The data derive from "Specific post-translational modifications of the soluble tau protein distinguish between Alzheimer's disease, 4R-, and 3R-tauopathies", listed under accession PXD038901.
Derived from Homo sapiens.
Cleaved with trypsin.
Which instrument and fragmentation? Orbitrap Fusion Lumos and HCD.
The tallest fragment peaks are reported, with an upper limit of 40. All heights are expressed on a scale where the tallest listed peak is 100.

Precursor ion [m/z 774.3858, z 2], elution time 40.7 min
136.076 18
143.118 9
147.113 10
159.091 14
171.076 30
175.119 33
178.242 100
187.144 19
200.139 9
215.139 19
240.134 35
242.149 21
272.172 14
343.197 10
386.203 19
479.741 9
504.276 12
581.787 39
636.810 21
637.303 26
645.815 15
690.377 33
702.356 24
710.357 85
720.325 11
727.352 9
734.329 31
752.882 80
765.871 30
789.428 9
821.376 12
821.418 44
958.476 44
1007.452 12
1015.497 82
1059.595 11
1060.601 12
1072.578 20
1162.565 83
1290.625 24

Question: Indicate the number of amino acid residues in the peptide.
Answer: 13 residues long.

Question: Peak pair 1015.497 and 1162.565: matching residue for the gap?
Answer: The spacing of 147.068 matches phenylalanine (F), whose residue mass is 147.068.

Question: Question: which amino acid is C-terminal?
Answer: R, arginine.

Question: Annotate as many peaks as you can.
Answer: 1162.57 y10, 1015.50 y9, 821.42 y7, 958.48 y8, 581.79 y10++, 240.13 b2-H2O, 690.38 y6, 175.12 y1, 765.87 precursor-NH3++, 637.30 y11-NH3++, 702.36 y12++, 1290.63 y11, 636.81 y11-H2O++, 242.15 internal LQ, 386.20 b3, 645.82 y11++, 504.28 y4, 479.74 y8++, 727.35 b6

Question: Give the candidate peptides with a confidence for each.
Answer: (carb)-TLQFGHMSVTVER - 90%